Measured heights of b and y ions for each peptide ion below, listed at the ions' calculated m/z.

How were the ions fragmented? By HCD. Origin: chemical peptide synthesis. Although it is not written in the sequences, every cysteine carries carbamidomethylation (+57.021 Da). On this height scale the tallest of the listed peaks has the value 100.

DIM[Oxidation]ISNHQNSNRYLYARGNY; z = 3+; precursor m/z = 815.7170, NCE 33
182.08 [5] "y1"
229.12 [44] "b2"
376.15 [55] "b3"
489.24 [4] "b4"
580.28 [8] "y5"
645.32 [7] "y10^2"
688.84 [7] "y11^2"
743.35 [8] "y6"
745.86 [19] "y12^2"
809.89 [32] "y13^2"
856.43 [7] "y7"
878.42 [30] "y14^2"
935.44 [33] "y15^2"
978.96 [100] "y16^2"
1019.49 [8] "y8"
1035.50 [49] "y17^2"
1109.02 [7] "y18^2"

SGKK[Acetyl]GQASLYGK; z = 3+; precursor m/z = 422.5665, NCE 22
145.06 [10] "b2"
147.11 [10] "y1"
204.13 [22] "y2"
240.64 [3] "y4^2"
250.65 [7] "b5^2"
284.16 [10] "y5^2"
314.67 [23] "b6^2"
319.68 [7] "y6^2"
350.19 [31] "b7^2"
367.20 [50] "y3"
383.71 [5] "y7^2"
393.71 [16] "b8^2"
443.26 [7] "b4"
450.25 [6] "b9^2"
480.28 [46] "y4"
497.27 [6] "y9^2"
500.28 [9] "b5"
560.29 [2] "b11^2"
561.32 [36] "y10^2"
567.31 [100] "y5"
589.83 [80] "y11^2"
628.34 [13] "b6"
638.35 [85] "y6"
699.38 [6] "b7"
786.41 [6] "b8"
823.43 [2] "y8"
899.49 [6] "b9"

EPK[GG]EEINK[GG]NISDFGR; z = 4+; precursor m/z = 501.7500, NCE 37
175.12 [16] "y1"
190.11 [1] "y3^2"
232.14 [23] "y2"
379.21 [100] "y3"
469.24 [3] "b3"
494.24 [68] "y4"
504.25 [1] "b11^3"
525.77 [5] "y8^2"
581.27 [95] "y5"
598.28 [1] "b4"
694.35 [18] "y6"
727.33 [1] "b5"
808.39 [23] "y7"
840.41 [1] "b6"
954.45 [1] "b7"
1050.53 [2] "y8"
1164.58 [1] "y9"

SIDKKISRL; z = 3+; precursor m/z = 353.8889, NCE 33
132.10 [4] "y1"
201.12 [11] "b2"
288.20 [3] "y2"
308.71 [5] "y5^2"
316.15 [3] "b3"
372.76 [27] "y6^2"
375.24 [74] "y3"
430.27 [25] "y7^2"
486.81 [4] "y8^2"
488.32 [100] "y4"
616.41 [90] "y5"
744.51 [5] "y6"
859.54 [6] "y7"

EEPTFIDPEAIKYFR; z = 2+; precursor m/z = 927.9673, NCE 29
175.12 [4] "y1"
259.09 [10] "b2"
322.19 [4] "y2"
356.15 [2] "b3"
457.19 [4] "b4"
485.25 [8] "y3"
512.28 [12] "y8^2"
569.80 [5] "y9^2"
604.26 [7] "b5"
613.35 [9] "y4"
626.34 [3] "y10^2"
699.87 [8] "y11^2"
717.35 [5] "b6"
726.43 [4] "y5"
750.40 [4] "y12^2"
797.47 [8] "y6"
798.92 [54] "y13^2"
832.37 [2] "b7"
863.45 [1] "y14^2"
926.51 [2] "y7"
1023.56 [100] "y8"
1138.59 [48] "y9"
1251.67 [24] "y10"
1398.74 [11] "y11"
1499.79 [5] "y12"
1596.84 [5] "y13"